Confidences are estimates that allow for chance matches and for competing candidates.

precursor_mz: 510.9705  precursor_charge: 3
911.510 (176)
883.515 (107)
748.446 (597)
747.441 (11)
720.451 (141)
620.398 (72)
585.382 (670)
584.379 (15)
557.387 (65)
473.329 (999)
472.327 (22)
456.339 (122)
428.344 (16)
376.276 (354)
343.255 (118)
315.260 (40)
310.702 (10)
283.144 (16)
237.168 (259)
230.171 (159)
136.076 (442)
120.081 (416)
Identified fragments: 376.276 (y1 +K(+229.16)), 473.329 (y2 +P), 237.168 (y2++), 620.398 (y3 +F), 310.702 (y3++), 343.255 (b1 +(+229.16)-L), 456.339 (b2 +L), 585.382 (b3 +E), 748.446 (b4 +Y), 911.510 (b5 +Y), 315.260 (a1), 428.344 (a2), 557.387 (a3), 720.451 (a4), 883.515 (a5), 120.081 (F immonium), 136.076 (Y immonium), 230.171 (whole tag)
Candidate peptides:
* (+229.16)-LLEYYFPK(+229.16), probability 0.99
PTMs: a TMT 6/10/11-plex tag on the N-terminus and a TMT 6/10/11-plex tag on K8
Calculated mass: 1529.8899 Da
Backbone bonds with an ion: 7 of 7
Protein: Lipid storage droplets surface-binding protein 2 (Lsd-2, Q9VXY7)
Taxon: Drosophila melanogaster

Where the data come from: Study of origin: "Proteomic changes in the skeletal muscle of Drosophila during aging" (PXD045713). Sampled organism(s): Drosophila melanogaster. Sample conditions: run type: fraction series; strain: w1118; material: thorax (skeletal muscle), male; mixed conditions: age 1 week and 8 weeks; fraction: 13. The proteins were cleaved with trypsin. Spectra were acquired by HCD fragmentation; the instrument was Orbitrap Fusion.